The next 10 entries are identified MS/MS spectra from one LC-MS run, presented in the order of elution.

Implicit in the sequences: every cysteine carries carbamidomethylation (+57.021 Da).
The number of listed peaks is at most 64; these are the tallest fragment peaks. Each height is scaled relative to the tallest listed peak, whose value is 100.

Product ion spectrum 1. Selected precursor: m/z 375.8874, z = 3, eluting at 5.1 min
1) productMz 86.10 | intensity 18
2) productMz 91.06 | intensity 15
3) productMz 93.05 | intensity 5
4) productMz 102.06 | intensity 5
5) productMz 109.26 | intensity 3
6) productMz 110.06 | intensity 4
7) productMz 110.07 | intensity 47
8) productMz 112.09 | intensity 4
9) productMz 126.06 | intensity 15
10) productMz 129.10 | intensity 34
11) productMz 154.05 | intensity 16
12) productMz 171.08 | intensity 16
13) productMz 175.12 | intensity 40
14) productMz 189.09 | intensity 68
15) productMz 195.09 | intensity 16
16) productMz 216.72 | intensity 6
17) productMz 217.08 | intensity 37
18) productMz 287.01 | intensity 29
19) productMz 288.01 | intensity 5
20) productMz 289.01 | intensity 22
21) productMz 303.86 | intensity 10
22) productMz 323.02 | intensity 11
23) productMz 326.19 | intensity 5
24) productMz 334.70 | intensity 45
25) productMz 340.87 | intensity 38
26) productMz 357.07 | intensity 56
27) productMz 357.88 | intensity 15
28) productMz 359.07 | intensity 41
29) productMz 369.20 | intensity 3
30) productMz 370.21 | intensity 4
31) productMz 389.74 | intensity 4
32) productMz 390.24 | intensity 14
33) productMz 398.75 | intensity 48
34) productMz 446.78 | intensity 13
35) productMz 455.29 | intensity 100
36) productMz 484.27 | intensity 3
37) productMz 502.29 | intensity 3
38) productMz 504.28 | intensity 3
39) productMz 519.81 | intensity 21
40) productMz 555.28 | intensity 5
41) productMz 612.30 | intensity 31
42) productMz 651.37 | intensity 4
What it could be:
1) SELKTHVRR (confidence 0.99)
Peaks accounted for: Imm-L/I (86.10) | Imm-E (102.06) | Imm-H (110.07) | Imm-R-NH3 (112.09) | y1+ (175.12) | a2+ (189.09) | b2+ (217.08) | y7+++ (303.86) | y5-NH3++ (326.19) | y5++ (334.70) | parent-NH3+++ (370.21) | y6-H2O++ (389.74) | y6-NH3++ (390.24) | y6++ (398.75) | y7-NH3++ (446.78) | y7++ (455.29) | y8++ (519.81) | y5-NH3+ (651.37)

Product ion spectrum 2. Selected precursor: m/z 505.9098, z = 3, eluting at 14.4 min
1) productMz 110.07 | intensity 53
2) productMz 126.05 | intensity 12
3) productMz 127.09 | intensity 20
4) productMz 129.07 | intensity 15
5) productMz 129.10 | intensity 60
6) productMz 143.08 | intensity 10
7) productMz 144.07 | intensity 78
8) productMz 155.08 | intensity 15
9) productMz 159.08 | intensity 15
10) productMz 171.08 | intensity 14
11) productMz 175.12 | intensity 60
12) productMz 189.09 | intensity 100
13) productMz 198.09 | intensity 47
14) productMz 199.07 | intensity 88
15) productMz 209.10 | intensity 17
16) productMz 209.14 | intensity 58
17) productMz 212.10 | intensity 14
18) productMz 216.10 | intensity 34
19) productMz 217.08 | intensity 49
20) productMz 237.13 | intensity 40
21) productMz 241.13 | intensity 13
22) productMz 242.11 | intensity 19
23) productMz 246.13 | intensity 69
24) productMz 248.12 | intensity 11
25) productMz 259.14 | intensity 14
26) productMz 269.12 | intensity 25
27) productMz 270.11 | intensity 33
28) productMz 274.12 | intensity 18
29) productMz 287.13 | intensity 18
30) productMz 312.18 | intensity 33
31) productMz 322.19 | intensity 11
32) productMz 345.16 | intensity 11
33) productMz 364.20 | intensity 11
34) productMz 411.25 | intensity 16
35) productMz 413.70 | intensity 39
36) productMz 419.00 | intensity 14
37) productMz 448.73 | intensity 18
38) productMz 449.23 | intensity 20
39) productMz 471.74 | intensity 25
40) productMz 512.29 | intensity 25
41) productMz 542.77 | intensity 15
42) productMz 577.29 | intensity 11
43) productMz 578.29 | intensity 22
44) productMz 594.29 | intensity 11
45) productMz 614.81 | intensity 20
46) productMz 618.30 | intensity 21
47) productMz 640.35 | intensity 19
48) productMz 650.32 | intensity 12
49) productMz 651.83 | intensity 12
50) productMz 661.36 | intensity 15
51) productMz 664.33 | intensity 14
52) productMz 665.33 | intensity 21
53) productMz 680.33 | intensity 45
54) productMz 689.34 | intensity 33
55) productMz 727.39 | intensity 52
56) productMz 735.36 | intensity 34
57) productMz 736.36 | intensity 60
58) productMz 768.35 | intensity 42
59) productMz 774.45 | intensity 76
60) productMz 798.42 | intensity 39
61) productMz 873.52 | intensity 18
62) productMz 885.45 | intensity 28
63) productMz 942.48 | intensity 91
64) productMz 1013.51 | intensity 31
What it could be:
1) DTAGSAAGSASQTVHR (confidence 0.99)
Peaks accounted for: Imm-H (110.07) | int(AG) (129.07) | int(AA) (143.08) | int(SA) (159.08) | y1+ (175.12) | a2+ (189.09) | int(SQ-H2O) (198.09) | b2-H2O+ (199.07) | int(VH-CO) (209.14) | int(SQ) (216.10) | b2+ (217.08) | int(VH) (237.13) | int(ASQ-H2O) (269.12) | b3-H2O+ (270.11) | int(ASQ) (287.13) | y2+ (312.18) | y6++ (364.20) | y3+ (411.25) | y9++ (471.74) | y4+ (512.29) | y11++ (542.77) | y12-H2O++ (577.29) | y13++ (614.81) | y5+ (640.35) | y14++ (650.32) | y6+ (727.39) | y7+ (798.42) | y8+ (885.45) | y9+ (942.48) | y10+ (1013.51)

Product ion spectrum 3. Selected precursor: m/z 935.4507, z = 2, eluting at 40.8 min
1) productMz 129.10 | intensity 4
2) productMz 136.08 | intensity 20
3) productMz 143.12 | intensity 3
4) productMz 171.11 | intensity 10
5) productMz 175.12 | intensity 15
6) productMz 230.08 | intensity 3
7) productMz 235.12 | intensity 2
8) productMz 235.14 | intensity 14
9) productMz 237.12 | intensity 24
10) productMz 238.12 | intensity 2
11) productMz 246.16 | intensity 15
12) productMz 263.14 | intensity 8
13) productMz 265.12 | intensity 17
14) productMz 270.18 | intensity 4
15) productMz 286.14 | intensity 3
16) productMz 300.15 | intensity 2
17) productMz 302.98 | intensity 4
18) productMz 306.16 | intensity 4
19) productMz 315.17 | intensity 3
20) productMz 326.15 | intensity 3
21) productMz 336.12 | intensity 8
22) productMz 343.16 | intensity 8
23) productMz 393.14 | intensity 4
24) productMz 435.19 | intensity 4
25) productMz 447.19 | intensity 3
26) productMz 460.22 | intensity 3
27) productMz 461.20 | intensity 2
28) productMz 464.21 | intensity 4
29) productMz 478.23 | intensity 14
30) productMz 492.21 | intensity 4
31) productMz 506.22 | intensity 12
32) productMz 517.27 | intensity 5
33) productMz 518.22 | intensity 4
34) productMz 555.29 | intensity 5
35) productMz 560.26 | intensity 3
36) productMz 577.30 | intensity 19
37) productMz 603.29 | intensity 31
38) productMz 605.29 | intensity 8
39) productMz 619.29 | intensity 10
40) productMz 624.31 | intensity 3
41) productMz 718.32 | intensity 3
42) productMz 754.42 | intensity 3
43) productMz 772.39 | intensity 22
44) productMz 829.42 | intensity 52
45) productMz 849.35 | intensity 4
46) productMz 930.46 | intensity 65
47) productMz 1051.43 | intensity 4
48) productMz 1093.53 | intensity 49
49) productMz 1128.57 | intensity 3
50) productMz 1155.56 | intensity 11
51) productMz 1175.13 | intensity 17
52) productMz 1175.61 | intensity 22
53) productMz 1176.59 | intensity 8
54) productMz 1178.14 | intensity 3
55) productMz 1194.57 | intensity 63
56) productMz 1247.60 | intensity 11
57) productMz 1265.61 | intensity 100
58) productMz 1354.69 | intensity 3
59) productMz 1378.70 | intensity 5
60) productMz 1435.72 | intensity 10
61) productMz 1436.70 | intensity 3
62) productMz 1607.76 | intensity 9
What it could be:
1) VYGDGIATYTGPASAAEAR (confidence 0.99)
Peaks accounted for: Imm-Y (136.08) | int(GI-CO) (143.12) | int(GI) (171.11) | y1+ (175.12) | int(GDG) (230.08) | a2+ (235.14) | int(TY-CO) (237.12) | y2+ (246.16) | b2+ (263.14) | int(TY) (265.12) | int(DGI) (286.14) | int(YGD) (336.12) | int(GDGI) (343.16) | b4+ (435.19) | a5+ (464.21) | b5+ (492.21) | y5+ (517.27) | a6+ (577.30) | b6+ (605.29) | y13-H2O++ (624.31) | y8+ (772.39) | y9+ (829.42) | y10+ (930.46) | y11+ (1093.53) | y12+ (1194.57) | y13-H2O+ (1247.60) | y13+ (1265.61) | y14+ (1378.70) | y15+ (1435.72) | y17+ (1607.76)

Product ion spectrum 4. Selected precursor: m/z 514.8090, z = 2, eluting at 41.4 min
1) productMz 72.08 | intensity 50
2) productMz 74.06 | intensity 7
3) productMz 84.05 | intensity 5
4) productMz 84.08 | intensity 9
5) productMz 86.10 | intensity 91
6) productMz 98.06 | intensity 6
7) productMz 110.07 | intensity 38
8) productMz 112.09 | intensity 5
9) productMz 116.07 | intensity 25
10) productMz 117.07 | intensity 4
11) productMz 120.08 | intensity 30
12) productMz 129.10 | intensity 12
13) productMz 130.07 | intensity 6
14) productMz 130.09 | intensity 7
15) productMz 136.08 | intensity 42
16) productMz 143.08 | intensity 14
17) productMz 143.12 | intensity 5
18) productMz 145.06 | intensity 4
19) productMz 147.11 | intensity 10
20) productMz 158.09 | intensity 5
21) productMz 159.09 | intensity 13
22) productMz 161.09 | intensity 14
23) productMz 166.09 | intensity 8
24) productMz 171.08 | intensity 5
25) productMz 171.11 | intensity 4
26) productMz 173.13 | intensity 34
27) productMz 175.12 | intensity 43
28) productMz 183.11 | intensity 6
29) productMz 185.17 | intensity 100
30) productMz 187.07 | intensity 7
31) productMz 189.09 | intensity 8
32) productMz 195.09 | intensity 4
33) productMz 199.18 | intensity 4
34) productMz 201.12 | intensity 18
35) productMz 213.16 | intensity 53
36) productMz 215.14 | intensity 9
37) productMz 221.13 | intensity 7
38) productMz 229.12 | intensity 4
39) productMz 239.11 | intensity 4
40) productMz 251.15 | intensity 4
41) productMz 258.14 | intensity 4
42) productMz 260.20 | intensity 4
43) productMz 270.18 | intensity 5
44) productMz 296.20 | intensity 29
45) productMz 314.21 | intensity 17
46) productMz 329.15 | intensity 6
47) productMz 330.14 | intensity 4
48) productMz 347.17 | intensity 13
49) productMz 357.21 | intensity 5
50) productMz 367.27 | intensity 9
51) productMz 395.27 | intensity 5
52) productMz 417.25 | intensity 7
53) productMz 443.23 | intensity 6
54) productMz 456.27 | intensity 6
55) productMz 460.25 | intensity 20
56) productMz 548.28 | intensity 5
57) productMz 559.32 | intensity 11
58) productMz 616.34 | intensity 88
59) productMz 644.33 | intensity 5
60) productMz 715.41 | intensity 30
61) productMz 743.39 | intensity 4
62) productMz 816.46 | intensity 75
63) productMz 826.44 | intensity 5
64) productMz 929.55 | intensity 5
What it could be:
1) VLTVGVIGDR (confidence 0.99)
Peaks accounted for: Imm-V (72.08) | Imm-T (74.06) | Imm-L/I (86.10) | Imm-R-NH3 (112.09) | int(IG-CO) (143.12) | y1-NH3+ (158.09) | int(IG) (171.11) | int(TV-CO) (173.13) | y1+ (175.12) | int(TV-H2O) (183.11) | a2+ (185.17) | int(TV) (201.12) | b2+ (213.16) | int(LT) (215.14) | int(TVG) (258.14) | int(GVI) (270.18) | b3-H2O+ (296.20) | b3+ (314.21) | y3-NH3+ (330.14) | y3+ (347.17) | int(TVGV) (357.21) | b4-H2O+ (395.27) | y4-NH3+ (443.23) | y9-H2O++ (456.27) | y4+ (460.25) | y5+ (559.32) | y6+ (616.34) | y7+ (715.41) | y8+ (816.46) | y9+ (929.55)

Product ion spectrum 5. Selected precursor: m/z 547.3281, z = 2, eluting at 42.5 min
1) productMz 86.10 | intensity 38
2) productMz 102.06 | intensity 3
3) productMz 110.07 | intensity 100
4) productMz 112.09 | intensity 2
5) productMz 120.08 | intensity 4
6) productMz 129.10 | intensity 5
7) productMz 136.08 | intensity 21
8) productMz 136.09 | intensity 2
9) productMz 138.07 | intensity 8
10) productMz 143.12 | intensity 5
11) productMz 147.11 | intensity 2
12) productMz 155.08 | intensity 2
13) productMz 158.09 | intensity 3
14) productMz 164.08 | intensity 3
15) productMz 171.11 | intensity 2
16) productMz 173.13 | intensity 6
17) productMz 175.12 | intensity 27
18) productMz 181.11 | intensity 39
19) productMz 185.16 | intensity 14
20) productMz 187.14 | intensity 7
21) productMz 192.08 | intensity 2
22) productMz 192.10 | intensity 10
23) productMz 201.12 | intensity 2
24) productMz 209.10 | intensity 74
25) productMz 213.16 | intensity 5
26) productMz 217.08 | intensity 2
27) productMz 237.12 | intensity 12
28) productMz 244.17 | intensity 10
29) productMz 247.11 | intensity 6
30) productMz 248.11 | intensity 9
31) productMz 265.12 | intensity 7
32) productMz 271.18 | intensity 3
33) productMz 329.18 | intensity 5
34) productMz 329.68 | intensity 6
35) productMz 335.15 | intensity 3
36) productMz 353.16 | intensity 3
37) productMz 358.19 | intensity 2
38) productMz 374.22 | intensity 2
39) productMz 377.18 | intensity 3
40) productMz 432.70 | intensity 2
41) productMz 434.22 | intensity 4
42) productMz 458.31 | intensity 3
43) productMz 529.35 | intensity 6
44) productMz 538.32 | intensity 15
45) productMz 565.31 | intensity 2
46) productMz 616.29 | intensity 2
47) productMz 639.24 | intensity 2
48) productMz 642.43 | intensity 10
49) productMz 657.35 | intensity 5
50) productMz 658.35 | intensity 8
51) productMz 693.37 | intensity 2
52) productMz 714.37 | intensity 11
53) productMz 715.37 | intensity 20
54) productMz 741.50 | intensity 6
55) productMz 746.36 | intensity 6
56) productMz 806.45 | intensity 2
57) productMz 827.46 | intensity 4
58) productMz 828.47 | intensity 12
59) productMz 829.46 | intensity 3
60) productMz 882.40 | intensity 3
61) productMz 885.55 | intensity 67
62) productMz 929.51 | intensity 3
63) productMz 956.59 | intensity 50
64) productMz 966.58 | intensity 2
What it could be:
1) HAGSVLAGLLR (confidence 0.99)
Peaks accounted for: Imm-L/I (86.10) | Imm-H (110.07) | Imm-R-NH3 (112.09) | int(GL-CO) (143.12) | y1-NH3+ (158.09) | int(GL) (171.11) | y1+ (175.12) | a2+ (181.11) | int(VL-CO) (185.16) | b2+ (209.10) | int(VL) (213.16) | b3-H2O+ (248.11) | y2-NH3+ (271.18) | b4-H2O+ (335.15) | b4+ (353.16) | b5-H2O+ (434.22) | y4+ (458.31) | y5+ (529.35) | parent-H2O++ (538.32) | b6+ (565.31) | y6+ (642.43) | b8+ (693.37) | y7+ (741.50) | b9+ (806.45) | y9+ (885.55) | y10+ (956.59)

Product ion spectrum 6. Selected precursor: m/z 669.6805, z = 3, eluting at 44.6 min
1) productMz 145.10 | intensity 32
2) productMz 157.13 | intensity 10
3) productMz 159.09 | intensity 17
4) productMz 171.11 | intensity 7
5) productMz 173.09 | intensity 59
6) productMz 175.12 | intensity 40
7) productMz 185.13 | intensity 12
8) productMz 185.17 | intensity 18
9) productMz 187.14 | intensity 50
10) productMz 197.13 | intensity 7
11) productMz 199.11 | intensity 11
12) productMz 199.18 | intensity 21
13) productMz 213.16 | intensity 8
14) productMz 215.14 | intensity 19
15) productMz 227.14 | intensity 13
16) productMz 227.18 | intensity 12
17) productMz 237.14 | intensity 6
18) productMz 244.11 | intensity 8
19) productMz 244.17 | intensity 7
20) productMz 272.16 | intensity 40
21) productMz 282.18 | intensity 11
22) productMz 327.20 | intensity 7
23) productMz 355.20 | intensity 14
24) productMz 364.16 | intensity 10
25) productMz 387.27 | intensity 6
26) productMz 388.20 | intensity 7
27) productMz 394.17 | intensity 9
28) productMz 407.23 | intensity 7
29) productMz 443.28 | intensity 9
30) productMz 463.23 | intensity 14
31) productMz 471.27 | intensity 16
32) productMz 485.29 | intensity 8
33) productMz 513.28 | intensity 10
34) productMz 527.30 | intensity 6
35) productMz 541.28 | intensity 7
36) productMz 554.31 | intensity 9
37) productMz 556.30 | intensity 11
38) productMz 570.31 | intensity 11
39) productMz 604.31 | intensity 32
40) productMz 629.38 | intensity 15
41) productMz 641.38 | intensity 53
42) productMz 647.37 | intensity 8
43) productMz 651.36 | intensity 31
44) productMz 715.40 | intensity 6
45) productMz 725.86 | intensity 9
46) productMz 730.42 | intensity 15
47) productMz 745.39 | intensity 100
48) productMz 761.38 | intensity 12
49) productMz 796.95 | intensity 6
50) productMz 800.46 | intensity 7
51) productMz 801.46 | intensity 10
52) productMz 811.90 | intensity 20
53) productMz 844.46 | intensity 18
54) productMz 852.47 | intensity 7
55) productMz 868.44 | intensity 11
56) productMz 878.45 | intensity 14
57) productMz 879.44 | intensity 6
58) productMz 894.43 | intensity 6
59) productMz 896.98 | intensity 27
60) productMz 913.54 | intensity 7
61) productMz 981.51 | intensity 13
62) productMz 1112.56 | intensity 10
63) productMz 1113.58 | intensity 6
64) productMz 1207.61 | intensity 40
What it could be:
1) TAVITAGWPEHVPGTTVDR (confidence 0.99)
Peaks accounted for: a2+ (145.10) | Imm-W (159.09) | int(AV) (171.11) | b2+ (173.09) | y1+ (175.12) | int(VI-CO) (185.17) | int(IT-CO) (187.14) | int(VP) (197.13) | int(VI) (213.16) | int(IT) (215.14) | int(HV) (237.14) | int(GW) (244.11) | a3+ (244.17) | b3+ (272.16) | int(VPGT) (355.20) | int(PEH) (364.16) | int(PEHV) (463.23) | y11++ (604.31) | y13++ (725.86) | y7+ (745.39) | y14++ (761.38) | y15++ (811.90) | y8+ (844.46) | y16++ (868.44) | y9+ (981.51) | y11+ (1207.61)

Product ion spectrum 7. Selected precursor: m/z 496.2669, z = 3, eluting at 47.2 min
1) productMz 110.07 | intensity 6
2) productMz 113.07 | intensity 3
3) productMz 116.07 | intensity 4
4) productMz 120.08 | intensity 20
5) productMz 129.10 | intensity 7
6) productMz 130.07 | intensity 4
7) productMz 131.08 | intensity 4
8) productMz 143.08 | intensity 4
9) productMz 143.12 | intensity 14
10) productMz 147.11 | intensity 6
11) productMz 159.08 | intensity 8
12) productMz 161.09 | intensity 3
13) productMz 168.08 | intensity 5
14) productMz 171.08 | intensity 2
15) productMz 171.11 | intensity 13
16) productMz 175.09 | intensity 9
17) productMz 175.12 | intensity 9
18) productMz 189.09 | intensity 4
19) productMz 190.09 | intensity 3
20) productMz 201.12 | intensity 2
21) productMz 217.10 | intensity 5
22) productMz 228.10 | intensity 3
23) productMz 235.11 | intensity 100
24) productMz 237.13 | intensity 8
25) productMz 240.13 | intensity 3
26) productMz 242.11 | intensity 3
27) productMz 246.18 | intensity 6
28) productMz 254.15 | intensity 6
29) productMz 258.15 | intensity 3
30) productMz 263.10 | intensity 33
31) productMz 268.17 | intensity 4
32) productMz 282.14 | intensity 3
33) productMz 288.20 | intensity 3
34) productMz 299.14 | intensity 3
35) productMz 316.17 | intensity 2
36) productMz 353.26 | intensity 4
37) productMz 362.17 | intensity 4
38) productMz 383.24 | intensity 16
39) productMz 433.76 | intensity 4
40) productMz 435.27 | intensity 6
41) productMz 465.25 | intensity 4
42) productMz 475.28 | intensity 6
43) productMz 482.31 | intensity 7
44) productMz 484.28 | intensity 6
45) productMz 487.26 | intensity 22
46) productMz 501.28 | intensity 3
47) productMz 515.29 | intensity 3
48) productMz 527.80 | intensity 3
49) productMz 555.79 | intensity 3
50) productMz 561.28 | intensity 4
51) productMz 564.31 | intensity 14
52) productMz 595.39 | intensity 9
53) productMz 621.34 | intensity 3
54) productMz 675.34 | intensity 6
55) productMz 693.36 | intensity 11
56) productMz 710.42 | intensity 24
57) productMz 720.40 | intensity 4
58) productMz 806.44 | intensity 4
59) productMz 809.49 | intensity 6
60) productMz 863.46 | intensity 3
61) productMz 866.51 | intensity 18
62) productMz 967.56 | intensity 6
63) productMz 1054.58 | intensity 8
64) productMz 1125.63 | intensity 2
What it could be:
1) DFVASTGVDLVHVK (confidence 0.99)
Peaks accounted for: Imm-H (110.07) | Imm-F (120.08) | y1-H2O+ (129.10) | int(AS-CO) (131.08) | int(VA-CO) (143.12) | y1+ (147.11) | int(AS) (159.08) | int(ST-CO) (161.09) | int(ST-H2O) (171.08) | int(VA) (171.11) | int(ST) (189.09) | a2+ (235.11) | int(VH) (237.13) | int(VAS-H2O) (240.13) | y2+ (246.18) | int(VAS) (258.15) | b2+ (263.10) | b3+ (362.17) | y3+ (383.24) | y8++ (433.76) | int(DLVH) (465.25) | y9-H2O++ (475.28) | y4+ (482.31) | y9++ (484.28) | y10++ (527.80) | y5+ (595.39) | y6+ (710.42) | y7+ (809.49) | y8+ (866.51) | y9+ (967.56) | y10+ (1054.58) | y11+ (1125.63)

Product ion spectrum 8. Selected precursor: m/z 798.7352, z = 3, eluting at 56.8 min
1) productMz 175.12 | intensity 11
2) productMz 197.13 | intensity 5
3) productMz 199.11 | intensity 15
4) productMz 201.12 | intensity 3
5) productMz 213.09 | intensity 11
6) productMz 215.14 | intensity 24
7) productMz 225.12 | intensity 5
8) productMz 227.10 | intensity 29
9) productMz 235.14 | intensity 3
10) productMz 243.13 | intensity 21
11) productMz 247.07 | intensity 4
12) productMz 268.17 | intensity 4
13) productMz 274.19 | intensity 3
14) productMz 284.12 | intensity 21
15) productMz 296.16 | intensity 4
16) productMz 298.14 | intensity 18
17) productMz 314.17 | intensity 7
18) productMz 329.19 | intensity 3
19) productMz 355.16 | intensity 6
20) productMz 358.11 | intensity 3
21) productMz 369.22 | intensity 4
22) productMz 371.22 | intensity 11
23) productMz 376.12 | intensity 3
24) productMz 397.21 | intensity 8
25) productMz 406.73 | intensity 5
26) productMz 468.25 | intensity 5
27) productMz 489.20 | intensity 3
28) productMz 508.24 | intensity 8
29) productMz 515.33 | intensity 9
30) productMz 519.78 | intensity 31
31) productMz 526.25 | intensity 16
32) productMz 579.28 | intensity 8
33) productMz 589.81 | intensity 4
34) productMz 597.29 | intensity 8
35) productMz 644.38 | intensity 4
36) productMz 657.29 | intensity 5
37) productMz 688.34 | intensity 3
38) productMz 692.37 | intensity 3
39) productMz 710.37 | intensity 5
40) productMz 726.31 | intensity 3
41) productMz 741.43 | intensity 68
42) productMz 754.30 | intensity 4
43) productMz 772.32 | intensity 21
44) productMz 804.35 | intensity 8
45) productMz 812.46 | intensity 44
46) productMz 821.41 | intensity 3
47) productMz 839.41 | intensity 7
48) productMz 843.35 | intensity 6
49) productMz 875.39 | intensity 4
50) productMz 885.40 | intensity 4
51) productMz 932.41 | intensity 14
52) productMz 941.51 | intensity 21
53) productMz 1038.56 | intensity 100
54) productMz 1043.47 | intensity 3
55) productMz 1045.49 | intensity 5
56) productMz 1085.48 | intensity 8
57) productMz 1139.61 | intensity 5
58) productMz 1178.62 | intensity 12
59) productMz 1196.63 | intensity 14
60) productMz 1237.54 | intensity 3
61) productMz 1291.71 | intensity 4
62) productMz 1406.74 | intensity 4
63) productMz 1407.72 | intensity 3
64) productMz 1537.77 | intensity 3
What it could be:
1) ELAPDALEMDLGTPEAPEQLVR (confidence 0.99)
Peaks accounted for: y1+ (175.12) | int(TP) (199.11) | int(PD) (213.09) | a2+ (215.14) | b2-H2O+ (225.12) | int(PE) (227.10) | b2+ (243.13) | int(MD) (247.07) | y2+ (274.19) | int(APD) (284.12) | b3-H2O+ (296.16) | int(PEA) (298.14) | b3+ (314.17) | int(PEQ) (355.16) | int(EMD-H2O) (358.11) | int(LGTP) (369.22) | y6++ (371.22) | int(EMD) (376.12) | int(LAPD) (397.21) | y7++ (406.73) | int(PEQL) (468.25) | int(LEMD) (489.20) | b5-H2O+ (508.24) | y4+ (515.33) | y9++ (519.78) | b5+ (526.25) | b6-H2O+ (579.28) | y11-H2O++ (589.81) | b6+ (597.29) | y5+ (644.38) | int(PDALEM) (657.29) | b7-H2O+ (692.37) | b7+ (710.37) | y6+ (741.43) | y7+ (812.46) | b8-H2O+ (821.41) | b8+ (839.41) | y8+ (941.51) | y9+ (1038.56) | b10+ (1085.48) | y10+ (1139.61) | y11-H2O+ (1178.62) | y11+ (1196.63) | y12-H2O+ (1291.71) | y13-H2O+ (1406.74) | y13-NH3+ (1407.72) | y14-H2O+ (1537.77)

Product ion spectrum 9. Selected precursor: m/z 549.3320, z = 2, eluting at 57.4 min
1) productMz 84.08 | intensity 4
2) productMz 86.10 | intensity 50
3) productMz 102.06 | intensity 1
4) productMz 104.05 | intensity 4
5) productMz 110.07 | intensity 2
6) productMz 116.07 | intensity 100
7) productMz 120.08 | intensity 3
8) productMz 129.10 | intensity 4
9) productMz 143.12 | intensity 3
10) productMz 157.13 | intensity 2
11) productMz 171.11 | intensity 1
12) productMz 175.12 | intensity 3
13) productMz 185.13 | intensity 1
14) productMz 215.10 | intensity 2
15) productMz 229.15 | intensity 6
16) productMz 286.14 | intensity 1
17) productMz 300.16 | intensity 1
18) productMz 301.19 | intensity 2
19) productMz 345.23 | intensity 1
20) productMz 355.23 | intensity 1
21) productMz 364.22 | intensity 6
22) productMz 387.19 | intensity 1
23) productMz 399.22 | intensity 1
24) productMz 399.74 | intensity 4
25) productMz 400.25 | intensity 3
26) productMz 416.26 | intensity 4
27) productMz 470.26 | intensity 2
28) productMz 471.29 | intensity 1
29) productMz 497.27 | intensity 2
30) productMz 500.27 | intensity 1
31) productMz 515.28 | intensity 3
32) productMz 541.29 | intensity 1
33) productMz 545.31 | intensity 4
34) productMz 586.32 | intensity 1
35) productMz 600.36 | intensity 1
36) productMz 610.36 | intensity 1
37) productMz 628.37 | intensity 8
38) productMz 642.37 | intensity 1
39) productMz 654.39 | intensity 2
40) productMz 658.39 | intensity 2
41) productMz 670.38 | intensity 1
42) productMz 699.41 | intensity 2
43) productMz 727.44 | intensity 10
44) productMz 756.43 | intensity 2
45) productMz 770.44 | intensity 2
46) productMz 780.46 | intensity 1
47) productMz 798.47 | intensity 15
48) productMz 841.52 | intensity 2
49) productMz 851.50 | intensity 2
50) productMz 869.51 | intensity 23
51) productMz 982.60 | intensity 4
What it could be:
1) KSLADIVAALP (confidence 0.99)
Peaks accounted for: Imm-K-NH3 (84.08) | Imm-L/I (86.10) | y1+ (116.07) | int(VA-CO) (143.12) | int(LA-CO) (157.13) | int(VA) (171.11) | int(LA) (185.13) | y2+ (229.15) | int(LAD) (300.16) | int(IVAA) (355.23) | b7++ (364.22) | int(SLAD) (387.19) | int(ADIV) (399.22) | b8++ (399.74) | b5-H2O+ (497.27) | b5+ (515.28) | b6-H2O+ (610.36) | b6+ (628.37) | b7+ (727.44) | b8-H2O+ (780.46) | b8+ (798.47) | a9+ (841.52) | b9-H2O+ (851.50) | b9+ (869.51) | b10+ (982.60)

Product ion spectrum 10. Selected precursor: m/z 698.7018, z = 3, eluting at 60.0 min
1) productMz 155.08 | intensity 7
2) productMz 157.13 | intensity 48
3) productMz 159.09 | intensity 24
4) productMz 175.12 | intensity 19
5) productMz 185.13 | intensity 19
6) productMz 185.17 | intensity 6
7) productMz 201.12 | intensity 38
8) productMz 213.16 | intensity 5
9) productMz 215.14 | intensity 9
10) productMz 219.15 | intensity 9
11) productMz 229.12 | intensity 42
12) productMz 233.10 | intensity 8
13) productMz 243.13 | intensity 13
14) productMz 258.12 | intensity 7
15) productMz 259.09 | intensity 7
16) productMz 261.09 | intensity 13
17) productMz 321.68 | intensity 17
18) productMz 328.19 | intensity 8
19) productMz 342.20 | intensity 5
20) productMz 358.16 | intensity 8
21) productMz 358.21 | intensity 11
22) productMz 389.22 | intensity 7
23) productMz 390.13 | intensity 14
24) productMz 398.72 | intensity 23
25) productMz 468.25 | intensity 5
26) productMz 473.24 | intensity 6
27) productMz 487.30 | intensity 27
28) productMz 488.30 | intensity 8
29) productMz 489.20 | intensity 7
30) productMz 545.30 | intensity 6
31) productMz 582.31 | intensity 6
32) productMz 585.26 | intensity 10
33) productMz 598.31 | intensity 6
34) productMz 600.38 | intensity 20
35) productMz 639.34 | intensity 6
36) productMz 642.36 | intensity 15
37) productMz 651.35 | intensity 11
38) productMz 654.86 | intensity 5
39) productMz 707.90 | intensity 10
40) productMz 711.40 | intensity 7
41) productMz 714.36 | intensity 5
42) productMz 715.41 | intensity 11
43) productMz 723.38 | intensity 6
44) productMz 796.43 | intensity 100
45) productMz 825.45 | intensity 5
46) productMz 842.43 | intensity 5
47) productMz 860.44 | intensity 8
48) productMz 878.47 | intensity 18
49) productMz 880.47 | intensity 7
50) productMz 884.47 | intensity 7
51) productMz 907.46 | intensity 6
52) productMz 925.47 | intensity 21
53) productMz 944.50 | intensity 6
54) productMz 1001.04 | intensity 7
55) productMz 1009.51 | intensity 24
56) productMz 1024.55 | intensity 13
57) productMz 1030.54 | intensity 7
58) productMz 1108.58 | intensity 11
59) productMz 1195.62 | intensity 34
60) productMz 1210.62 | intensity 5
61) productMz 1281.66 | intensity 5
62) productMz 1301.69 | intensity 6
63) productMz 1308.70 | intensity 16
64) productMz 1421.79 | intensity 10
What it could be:
1) DLVESLGVAWVEPGPGVVDR (confidence 0.99)
Peaks accounted for: int(PG) (155.08) | Imm-W (159.09) | y1+ (175.12) | int(LV-CO) (185.17) | a2+ (201.12) | int(LV) (213.16) | b2+ (229.12) | int(AW) (258.12) | y6++ (321.68) | b3+ (328.19) | int(LVE) (342.20) | y3+ (389.22) | y8++ (398.72) | int(PGVVD) (468.25) | y5+ (545.30) | y6+ (642.36) | b7+ (714.36) | y8+ (796.43) | b9+ (884.47) | y9-H2O+ (907.46) | y9+ (925.47) | y10+ (1024.55) | y11+ (1210.62) | y12+ (1281.66)

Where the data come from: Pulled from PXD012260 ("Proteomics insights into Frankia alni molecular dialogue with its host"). Species: Frankia alni ACN14a. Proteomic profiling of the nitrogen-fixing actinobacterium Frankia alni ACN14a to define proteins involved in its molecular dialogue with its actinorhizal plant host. Protein cleavage by trypsin. Which instrument? Q Exactive.